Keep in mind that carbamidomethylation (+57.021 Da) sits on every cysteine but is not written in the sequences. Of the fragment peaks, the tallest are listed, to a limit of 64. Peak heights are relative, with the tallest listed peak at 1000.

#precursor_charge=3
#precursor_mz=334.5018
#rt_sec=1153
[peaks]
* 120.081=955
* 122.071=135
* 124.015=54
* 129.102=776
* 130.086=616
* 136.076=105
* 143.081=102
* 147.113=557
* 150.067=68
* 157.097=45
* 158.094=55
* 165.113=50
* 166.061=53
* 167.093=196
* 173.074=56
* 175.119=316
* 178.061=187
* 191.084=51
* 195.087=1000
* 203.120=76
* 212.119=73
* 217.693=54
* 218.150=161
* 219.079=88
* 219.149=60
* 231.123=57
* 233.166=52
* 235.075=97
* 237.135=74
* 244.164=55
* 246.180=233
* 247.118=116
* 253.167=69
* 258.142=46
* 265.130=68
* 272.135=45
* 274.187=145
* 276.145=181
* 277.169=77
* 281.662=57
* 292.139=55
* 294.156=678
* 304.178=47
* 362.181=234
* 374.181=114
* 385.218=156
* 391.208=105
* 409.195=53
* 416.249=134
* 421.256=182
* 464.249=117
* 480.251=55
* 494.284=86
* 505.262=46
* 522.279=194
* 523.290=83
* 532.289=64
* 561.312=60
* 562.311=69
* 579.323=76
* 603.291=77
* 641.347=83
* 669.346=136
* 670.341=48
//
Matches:
- GHVPM[Oxidation]SMVK (confidence 50%)
- GHVPMSM[Oxidation]VK (confidence 45%)
The peaks do not settle the modification site.
Protein: Trigger factor (tig, B4EU52); Protein positions: 47-55; Taxon: Proteus mirabilis; Measured neutral mass: 1000.484 Da
Peak assignments for the first candidate: 147.11: y1; 246.18: y2; 464.25: y4; 195.09: b2; 294.16: b3; 391.21: b4; 129.10: y1-H2O; 130.09: y1-NH3; 276.15: b3-H2O; 167.09: a2

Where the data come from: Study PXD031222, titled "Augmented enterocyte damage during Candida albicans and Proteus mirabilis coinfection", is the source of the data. Species listed for the study: Candida albicans and Proteus mirabilis HI4320. Experimental condition: strain: HI4320; medium: KBM cell culture medium; treatment: none (unconditioned medium); time: 5 h. The protein sample was treated with trypsin for digestion. Instrument used: Q Exactive HF.